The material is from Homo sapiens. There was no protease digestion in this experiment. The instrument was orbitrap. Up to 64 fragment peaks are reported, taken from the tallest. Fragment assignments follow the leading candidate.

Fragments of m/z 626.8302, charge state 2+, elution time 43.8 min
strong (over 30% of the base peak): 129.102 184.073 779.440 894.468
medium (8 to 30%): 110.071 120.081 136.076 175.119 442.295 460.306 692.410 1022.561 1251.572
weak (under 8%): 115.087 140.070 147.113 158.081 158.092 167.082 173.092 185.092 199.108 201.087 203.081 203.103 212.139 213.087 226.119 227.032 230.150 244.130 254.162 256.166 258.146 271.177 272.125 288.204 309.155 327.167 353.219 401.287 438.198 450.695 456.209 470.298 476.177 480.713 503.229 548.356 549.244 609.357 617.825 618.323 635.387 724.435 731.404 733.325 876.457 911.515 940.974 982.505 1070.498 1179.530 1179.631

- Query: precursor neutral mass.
  Take the m/z, subtract 1.00728, multiply what remains by 2, and you get 1251.646 Da.

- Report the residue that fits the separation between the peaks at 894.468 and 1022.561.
  Gap 128.093: lysine (K), residue mass 128.095.

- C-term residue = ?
  Arginine (R).

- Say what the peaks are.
  175.12 [y1], 288.20 [y2], 401.29 [y3], 548.36 [y4], 635.39 [y5], 692.41 [y6], 779.44 [y7], 894.47 [y8], 1022.56 [y9], 158.09 [y1-NH3], 271.18 [y2-NH3], 876.46 [y8-H2O], 213.09 [b2-H2O], 456.21 [b4-H2O], 272.13 [b5-H2O 2+], 203.10 [a2], 617.83 [prec-H2O 2+], 618.32 [prec-NH3 2+], 212.14 [int. TK-H2O], 230.15 [int. TK], 244.13 [int. KD], 120.08 [F immonium]

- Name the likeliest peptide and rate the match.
  ETKDSGSFLLR (confidence 0.99)